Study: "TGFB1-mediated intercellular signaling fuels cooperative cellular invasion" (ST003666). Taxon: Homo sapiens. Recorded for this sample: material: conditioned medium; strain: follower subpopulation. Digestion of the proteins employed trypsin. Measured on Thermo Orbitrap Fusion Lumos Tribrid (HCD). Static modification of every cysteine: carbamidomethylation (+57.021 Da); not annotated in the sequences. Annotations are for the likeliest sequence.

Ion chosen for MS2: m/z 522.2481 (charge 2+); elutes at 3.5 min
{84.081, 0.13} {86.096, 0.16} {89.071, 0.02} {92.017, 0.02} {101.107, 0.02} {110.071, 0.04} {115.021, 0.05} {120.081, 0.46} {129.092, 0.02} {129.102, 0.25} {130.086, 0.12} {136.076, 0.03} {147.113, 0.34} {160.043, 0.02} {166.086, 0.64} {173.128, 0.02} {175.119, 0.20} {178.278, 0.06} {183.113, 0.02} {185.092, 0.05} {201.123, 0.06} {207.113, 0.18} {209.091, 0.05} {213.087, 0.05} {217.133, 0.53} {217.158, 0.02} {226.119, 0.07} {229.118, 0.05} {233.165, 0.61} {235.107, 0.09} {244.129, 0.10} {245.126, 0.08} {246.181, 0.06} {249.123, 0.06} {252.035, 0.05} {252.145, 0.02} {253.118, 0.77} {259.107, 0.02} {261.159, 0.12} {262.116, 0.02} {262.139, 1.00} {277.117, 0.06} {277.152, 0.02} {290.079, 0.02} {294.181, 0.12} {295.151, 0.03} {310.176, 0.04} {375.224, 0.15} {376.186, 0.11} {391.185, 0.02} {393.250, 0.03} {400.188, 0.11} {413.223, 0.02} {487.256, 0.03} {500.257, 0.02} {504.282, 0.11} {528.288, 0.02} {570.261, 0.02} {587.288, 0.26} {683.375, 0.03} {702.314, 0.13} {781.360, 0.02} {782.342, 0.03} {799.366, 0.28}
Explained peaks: y1 = 175.119; y3 = 413.223; y4 = 500.257; y5 = 587.288; y6 = 702.314; y7 = 799.366; y7^2 = 400.188; b2 = 245.126; y2-NH3 = 295.151; y5-NH3 = 570.261; y7-H2O = 781.360; y7-NH3 = 782.342; y7-H2O^2 = 391.185; a2 = 217.133; Imm-H = 110.071; Imm-F = 120.081
Possible sequences:
1. PFPDSSTHR [99%]
Mods: none | Formula: C45H66N14O15 | Precursor mass error: -1.5 ppm | Explained intensity: 27% | Cleavages seen: 6 of 8 | Source protein: Plasminogen activator inhibitor 1 (SERPINE1, P05121) | Residues: 201-209 | Organism: Homo sapiens | Specificity: one end was not made by the enzyme | Stretches of unproven order: P1-F2, T7-H8